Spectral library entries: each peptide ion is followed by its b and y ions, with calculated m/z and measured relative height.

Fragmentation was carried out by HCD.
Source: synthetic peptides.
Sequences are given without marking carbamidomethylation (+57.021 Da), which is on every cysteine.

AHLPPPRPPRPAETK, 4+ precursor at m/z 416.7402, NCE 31
147.113	6 (y1)
209.103	75 (b2)
248.160	13 (y2)
273.150	1 (y5²⁺)
299.171	1 (y8³⁺)
322.187	20 (b3)
373.889	1 (b10³⁺)
377.203	1 (y3)
385.227	1 (b7²⁺)
406.240	1 (b11³⁺)
415.907	13 (y11³⁺)
419.240	1 (b4)
448.253	59 (y8²⁺)
448.258	59 (y12³⁺)
472.933	2 (b13³⁺)
485.953	4 (y13³⁺)
506.616	1 (b14³⁺)
516.293	1 (b5)
526.304	2 (y9²⁺)
531.639	1 (y14³⁺)
545.293	4 (y5)
574.830	19 (y10²⁺)
623.357	100 (y11²⁺)
671.883	30 (y12²⁺)
728.425	1 (y13²⁺)
798.447	1 (y7)
895.500	5 (y8)

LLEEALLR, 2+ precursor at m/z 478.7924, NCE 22
175.119	4 (y1)
227.175	47 (b2)
236.666	1 (y4²⁺)
288.203	6 (y2)
356.218	7 (b3)
365.708	3 (y6²⁺)
401.287	6 (y3)
422.250	8 (y7²⁺)
472.324	11 (y4)
485.261	2 (b4)
556.298	2 (b5)
601.367	21 (y5)
669.382	2 (b6)
730.409	100 (y6)
782.466	1 (b7)
843.493	12 (y7)

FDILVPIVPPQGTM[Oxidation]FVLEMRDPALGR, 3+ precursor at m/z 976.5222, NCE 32
175.119	7 (y1)
232.140	2 (y2)
263.103	22 (b2)
345.224	2 (y3)
376.187	67 (b3)
458.245	1 (y8²⁺)
489.271	22 (b4)
513.314	100 (y5)
588.339	7 (b5)
628.341	2 (y6)
685.392	1 (b6)
798.476	1 (b7)
854.929	1 (y15²⁺)
915.483	2 (y8)
967.485	2 (y17²⁺)
1016.011	14 (y18²⁺)
1065.545	2 (y19²⁺)
1170.614	26 (y21²⁺)
1220.148	1 (y22²⁺)

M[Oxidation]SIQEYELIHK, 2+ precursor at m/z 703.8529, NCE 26
147.113	16 (y1)
235.075	69 (b2)
284.172	61 (y2)
348.159	88 (b3)
397.256	20 (y3)
476.217	17 (b4)
510.340	21 (y4)
530.277	7 (y8²⁺)
586.819	22 (y9²⁺)
605.260	16 (b5)
630.335	5 (y10²⁺)
630.800	8 (b10²⁺)
639.382	21 (y5)
768.323	4 (b6)
802.446	47 (y6)
897.366	8 (b7)
931.488	57 (y7)
1010.450	9 (b8)
1059.547	100 (y8)
1123.534	8 (b9)
1172.631	29 (y9)
1259.663	11 (y10)

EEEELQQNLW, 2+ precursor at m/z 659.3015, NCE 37
205.097	100 (y1)
259.092	79 (b2)
318.181	20 (y2)
388.135	28 (b3)
517.178	22 (b4)
630.262	15 (b5)